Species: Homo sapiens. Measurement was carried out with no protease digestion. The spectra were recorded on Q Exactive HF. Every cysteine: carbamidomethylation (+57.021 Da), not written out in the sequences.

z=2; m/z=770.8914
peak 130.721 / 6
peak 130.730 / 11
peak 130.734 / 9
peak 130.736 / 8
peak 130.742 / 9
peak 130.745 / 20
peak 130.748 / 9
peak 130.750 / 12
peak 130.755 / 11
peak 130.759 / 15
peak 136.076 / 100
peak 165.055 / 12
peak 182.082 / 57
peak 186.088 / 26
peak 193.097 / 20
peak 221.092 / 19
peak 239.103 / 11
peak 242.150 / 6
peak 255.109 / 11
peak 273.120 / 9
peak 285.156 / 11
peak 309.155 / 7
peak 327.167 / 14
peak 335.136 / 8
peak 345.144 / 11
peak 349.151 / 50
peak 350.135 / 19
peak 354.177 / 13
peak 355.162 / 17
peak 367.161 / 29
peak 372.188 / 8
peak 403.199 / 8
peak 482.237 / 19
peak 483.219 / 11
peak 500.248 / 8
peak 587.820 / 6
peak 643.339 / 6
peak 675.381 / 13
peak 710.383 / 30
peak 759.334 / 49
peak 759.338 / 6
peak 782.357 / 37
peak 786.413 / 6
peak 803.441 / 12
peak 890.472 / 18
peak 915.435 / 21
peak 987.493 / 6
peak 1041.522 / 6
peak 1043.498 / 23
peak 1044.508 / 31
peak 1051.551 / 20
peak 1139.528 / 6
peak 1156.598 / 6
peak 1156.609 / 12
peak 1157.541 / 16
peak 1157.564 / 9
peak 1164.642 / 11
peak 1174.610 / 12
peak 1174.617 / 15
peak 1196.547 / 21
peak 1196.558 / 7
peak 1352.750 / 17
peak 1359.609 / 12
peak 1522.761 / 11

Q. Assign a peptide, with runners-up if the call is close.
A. QGSVQKVYNGLQGY (confident, 99%)

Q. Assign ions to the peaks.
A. {"immonium Y": 136.08, "y1": 182.08, "b2": 186.09, "y2-H2O": 221.09, "y2": 239.10, "int(LQ)": 242.15, "b3-H2O": 255.11, "b3": 273.12, "int(NGL)": 285.16, "int(YNG)": 335.14, "y3-H2O": 349.15, "y3-NH3": 350.14, "b4-H2O": 354.18, "b4-NH3": 355.16, "y3": 367.16, "b4": 372.19, "b5-H2O": 482.24, "b5-NH3": 483.22, "b5": 500.25, "b11(2+)": 587.82, "b12-NH3(2+)": 643.34, "b7-NH3": 710.38, "b8": 890.47, "b9-NH3": 987.49, "b10-NH3": 1044.51, "b11-H2O": 1156.61, "b11": 1174.62}

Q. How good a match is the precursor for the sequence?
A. Computed m/z 770.8914, giving +0.1 ppm error.

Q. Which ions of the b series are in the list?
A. b2, b3, b4, b5, b8 and b11.

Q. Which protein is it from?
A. DnaJ homolog subfamily B member 11 (DNAJB11, Q9UBS4), residues 345 to 358.

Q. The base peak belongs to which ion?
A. m/z 136.076 is immonium Y: the immonium ion of tyrosine.